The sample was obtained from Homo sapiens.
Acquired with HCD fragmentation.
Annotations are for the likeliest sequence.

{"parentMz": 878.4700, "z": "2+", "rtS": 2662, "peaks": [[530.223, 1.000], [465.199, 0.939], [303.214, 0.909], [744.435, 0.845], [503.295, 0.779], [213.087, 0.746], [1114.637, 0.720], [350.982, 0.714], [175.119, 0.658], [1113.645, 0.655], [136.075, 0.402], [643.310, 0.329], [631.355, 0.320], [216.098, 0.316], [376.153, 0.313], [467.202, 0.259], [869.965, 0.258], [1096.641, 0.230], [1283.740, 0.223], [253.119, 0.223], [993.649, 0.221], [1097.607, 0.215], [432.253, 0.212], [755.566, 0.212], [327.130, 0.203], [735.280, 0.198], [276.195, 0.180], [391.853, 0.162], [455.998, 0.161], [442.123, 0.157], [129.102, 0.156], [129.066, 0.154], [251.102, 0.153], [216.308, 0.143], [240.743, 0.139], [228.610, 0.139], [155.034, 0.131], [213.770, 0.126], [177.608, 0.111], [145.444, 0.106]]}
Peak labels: 175.119 y1, 303.214 y2, 432.253 y3, 503.295 y4, 631.355 y5, 744.435 y6, 1113.645 y9, 1283.740 y11, 530.223 b5, 643.310 b6, 327.130 b3-H2O, 869.965 parent-NH3²⁺, 216.098 int. QS
Ranking:
1) (ac)-SQSQGIQQLLQAEKR (99%)
Mods: acetylation on the N-terminus; Precursor error: -1.2 ppm; Matched intensity: 48%; Observed mass: 1754.925 Da